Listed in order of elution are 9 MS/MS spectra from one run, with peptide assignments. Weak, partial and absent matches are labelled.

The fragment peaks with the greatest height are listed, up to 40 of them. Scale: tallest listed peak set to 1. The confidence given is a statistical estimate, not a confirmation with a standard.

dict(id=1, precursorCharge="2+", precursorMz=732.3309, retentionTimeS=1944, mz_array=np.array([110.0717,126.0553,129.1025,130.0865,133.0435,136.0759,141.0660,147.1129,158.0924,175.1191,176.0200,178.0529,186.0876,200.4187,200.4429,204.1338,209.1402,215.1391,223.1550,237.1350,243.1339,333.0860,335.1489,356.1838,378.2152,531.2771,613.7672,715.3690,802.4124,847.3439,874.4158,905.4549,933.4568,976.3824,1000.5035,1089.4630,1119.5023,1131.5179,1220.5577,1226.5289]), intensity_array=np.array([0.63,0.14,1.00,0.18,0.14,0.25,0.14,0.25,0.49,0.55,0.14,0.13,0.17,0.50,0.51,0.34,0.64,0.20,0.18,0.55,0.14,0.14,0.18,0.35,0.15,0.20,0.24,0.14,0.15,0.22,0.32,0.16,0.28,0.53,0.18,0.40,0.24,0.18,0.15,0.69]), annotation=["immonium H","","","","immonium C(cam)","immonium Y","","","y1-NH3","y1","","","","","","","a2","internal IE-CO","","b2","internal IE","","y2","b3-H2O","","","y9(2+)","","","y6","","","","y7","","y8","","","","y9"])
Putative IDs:
  HVHIEYYGEC(+57.02)R isolated at M+1 - 0.99
Explained intensity: 51%
Order taken from the database: H1-V2, Y6-E9

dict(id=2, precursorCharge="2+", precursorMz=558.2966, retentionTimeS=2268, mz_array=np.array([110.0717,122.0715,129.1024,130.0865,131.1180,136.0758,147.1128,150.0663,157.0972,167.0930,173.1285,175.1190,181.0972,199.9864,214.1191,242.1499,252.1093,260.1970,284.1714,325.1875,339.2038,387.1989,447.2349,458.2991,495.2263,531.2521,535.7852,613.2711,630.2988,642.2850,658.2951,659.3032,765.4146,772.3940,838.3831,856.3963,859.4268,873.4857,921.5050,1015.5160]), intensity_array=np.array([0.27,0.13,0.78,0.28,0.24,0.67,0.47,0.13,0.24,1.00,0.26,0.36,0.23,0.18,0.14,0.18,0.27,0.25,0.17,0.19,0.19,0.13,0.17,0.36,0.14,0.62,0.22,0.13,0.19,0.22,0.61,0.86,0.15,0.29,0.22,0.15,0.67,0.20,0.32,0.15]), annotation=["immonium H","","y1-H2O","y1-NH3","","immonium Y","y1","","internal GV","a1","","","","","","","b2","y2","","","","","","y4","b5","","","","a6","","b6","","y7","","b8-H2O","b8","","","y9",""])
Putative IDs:
  (+57.02)-HGVSGYPTLK - 0.45
  H(+57.02)GVSGYPTLK - 0.40
Too few site-determining ions to place the modification firmly.

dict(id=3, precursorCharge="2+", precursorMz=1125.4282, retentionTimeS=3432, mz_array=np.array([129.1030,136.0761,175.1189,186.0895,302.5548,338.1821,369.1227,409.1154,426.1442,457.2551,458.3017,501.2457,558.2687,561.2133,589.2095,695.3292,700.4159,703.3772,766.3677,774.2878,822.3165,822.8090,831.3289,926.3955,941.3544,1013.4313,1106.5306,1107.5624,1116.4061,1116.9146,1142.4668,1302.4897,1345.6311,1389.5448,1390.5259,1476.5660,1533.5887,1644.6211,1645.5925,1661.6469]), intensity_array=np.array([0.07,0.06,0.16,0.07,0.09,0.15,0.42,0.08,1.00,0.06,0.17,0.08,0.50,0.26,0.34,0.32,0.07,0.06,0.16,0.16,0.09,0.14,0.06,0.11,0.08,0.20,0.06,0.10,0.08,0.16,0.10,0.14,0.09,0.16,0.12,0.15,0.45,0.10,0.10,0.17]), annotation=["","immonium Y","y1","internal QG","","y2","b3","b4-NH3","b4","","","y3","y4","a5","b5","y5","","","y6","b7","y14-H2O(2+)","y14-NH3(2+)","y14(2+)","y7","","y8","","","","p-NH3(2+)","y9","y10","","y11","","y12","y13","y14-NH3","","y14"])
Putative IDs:
  C(+39.99)PQGYQGSSC(+57.02)ESC(+57.02)AHGYYR - 0.70
  anything else - 0.30

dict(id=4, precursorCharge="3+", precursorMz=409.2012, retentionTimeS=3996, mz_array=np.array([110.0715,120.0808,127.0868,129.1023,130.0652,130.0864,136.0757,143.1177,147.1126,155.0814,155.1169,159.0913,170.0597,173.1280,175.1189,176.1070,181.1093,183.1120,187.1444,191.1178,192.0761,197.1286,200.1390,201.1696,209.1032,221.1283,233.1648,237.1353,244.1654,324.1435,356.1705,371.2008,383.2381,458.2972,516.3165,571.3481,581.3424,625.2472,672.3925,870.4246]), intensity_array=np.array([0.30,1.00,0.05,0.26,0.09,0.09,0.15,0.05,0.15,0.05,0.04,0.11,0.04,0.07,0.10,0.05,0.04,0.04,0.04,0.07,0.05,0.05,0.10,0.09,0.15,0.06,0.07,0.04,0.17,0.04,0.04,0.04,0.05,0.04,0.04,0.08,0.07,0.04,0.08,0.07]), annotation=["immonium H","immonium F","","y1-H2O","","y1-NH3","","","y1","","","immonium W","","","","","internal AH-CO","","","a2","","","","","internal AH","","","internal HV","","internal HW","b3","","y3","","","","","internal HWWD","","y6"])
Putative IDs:
  FAHWWDHVK - 0.35
  anything else - 0.65

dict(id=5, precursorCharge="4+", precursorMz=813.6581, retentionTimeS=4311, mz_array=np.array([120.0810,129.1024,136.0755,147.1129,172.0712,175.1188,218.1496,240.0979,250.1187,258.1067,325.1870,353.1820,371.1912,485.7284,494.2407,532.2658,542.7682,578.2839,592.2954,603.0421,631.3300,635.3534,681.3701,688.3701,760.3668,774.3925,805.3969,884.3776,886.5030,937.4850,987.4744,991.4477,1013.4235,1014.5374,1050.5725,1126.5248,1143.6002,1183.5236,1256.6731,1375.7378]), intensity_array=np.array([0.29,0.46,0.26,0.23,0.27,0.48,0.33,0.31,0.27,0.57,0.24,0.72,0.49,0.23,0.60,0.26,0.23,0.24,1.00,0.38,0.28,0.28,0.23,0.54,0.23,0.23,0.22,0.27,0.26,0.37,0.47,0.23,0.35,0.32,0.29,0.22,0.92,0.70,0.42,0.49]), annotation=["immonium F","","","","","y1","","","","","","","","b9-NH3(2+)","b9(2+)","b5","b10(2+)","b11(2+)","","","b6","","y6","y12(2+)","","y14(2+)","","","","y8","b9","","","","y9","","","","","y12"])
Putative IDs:
  SAHHVVNQNPAFSNSIGDPEVIQQSGSFKR isolated at M+1 - 0.90
Explained intensity: 34%
Order taken from the database: S1-V5, N7-N9, F12-I16, G17-D18, P19-V21, S25-K29

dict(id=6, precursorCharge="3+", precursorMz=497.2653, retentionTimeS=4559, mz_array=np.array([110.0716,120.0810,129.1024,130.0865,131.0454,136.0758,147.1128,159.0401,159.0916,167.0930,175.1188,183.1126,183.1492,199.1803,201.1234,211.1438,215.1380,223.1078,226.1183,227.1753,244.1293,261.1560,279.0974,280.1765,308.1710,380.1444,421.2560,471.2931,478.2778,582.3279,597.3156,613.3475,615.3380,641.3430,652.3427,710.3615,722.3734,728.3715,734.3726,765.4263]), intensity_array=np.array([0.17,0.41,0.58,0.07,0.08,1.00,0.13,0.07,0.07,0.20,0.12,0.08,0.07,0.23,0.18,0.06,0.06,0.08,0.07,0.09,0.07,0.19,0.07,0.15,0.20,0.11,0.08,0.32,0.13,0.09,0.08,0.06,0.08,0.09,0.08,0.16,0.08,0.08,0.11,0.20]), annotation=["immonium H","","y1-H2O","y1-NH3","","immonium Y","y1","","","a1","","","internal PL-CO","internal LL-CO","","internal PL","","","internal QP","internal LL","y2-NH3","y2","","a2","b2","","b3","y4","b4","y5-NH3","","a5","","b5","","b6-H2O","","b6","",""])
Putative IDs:
  (+57.02)-HLLGYSYQPLNK - 0.45
  H(+57.02)LLGYSYQPLNK - 0.30
  anything else - 0.25
Too few site-determining ions to place the modification firmly.

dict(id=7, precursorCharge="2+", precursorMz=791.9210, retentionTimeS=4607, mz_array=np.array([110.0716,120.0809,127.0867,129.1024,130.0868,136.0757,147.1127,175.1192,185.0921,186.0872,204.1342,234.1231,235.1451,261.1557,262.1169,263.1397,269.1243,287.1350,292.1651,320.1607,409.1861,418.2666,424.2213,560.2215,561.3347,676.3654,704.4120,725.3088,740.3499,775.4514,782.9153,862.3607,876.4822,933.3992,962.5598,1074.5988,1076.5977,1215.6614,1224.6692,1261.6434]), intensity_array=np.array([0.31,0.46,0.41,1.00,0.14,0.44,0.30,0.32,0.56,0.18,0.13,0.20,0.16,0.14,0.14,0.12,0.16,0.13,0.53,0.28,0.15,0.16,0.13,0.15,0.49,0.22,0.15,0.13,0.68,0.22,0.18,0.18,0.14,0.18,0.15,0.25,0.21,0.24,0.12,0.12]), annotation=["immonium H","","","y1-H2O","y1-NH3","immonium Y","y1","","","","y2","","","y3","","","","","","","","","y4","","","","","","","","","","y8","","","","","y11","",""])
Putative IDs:
  QTHPELPILEYGGK isolated at M+1 - 0.90
Explained intensity: 29%
Order taken from the database: Q1-H3, P4-L6, P7-E10

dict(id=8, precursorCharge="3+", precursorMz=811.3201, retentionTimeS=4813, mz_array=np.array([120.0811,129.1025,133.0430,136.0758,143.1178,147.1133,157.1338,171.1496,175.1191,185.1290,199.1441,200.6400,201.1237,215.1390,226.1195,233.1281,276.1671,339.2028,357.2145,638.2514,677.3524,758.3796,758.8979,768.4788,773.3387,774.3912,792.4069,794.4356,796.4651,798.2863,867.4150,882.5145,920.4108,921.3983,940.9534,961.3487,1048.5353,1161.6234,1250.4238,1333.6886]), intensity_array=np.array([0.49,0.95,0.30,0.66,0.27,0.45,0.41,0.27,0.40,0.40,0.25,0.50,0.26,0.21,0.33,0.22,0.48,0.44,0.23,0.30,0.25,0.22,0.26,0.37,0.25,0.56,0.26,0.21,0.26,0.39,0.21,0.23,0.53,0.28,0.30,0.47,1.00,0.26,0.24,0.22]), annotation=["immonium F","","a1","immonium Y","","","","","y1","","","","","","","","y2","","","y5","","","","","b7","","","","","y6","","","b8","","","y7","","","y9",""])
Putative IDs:
  C(+57.02)LAGHYAFPYC(+57.02)EYC(+57.02)SC(+57.02)DTR isolated at M+2 - 0.90
Explained intensity: 31%
Order taken from the database: C1-A7, P9-Y10, C11-E12, S15-D17

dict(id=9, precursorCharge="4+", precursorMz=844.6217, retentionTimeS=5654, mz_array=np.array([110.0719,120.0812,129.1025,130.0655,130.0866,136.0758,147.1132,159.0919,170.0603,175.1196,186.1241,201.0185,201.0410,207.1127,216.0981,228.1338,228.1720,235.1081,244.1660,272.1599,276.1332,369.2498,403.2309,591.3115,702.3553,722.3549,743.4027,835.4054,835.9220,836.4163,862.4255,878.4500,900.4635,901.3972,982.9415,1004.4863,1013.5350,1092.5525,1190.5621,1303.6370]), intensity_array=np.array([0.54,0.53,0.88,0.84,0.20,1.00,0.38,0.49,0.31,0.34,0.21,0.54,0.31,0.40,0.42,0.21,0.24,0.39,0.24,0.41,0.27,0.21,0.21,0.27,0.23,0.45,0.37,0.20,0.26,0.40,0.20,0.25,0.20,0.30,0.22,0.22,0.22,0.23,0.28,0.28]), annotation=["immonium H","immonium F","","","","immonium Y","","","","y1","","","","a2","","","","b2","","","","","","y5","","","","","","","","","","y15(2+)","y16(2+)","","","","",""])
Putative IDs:
  YASQFGSGSQYAYYHDEDESTFHLVDTTR isolated at M+1 - 0.60
  anything else - 0.40

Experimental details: Taxon: Tenebrio molitor. Experimental condition: material: ovary; time: 1 days post-eclosion. The enzyme used for digestion was trypsin. Fragmentation was carried out by HCD, with Q Exactive HF as the instrument.